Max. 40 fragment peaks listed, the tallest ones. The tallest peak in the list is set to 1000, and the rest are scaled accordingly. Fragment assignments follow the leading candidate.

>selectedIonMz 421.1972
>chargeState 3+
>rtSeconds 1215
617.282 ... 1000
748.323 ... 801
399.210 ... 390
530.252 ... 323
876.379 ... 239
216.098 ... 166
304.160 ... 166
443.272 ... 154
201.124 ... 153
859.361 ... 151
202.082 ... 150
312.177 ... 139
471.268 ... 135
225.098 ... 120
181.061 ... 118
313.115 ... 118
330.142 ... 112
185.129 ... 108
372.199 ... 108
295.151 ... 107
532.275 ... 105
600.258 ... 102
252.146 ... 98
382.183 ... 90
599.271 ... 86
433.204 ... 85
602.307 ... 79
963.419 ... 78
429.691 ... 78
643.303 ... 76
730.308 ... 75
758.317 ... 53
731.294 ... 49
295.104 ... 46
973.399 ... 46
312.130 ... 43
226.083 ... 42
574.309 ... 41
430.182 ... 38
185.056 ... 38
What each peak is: {"312.177": "y2 +HR", "399.210": "y3 +S", "530.252": "y4 +M", "617.282": "y5 +S", "748.323": "y6 +M", "876.379": "y7 +Q", "963.419": "y8 +S", "185.129": "b2 +AI", "295.151": "y2-NH3", "382.183": "y3-NH3", "599.271": "y5-H2O", "600.258": "y5-NH3", "730.308": "y6-H2O", "731.294": "y6-NH3", "859.361": "y7-NH3", "429.691": "y7-H2O^2", "430.182": "y7-NH3^2", "202.082": "internal NS", "216.098": "internal SQ", "225.098": "internal SH", "312.130": "internal NSQ-H2O", "330.142": "internal NSQ"}
Call: AINSQMSMSHR
Reliability: 99%
Other contenders: none in contention
Chemical formula: C49H84N18O17S2
Calculated monoisotopic mass: 1260.5703 Da
Precursor mass error: -0.4 ppm

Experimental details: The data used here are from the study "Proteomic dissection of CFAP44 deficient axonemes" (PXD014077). The sample under study is from Leishmania mexicana MHOM/GT/2001/U1103. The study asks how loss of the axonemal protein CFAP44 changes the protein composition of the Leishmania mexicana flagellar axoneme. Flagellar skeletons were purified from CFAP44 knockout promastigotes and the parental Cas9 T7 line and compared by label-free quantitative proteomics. Sample details: strain: MHOM/GT/2001/U1103 Cas9 T7; material: flagellar skeletons (axonemes) of promastigotes; genotype: parental (Cas9 T7); extract: detergent- and salt-insoluble flagellar skeleton fraction. Digestion: trypsin. Which instrument and fragmentation? Q Exactive and HCD.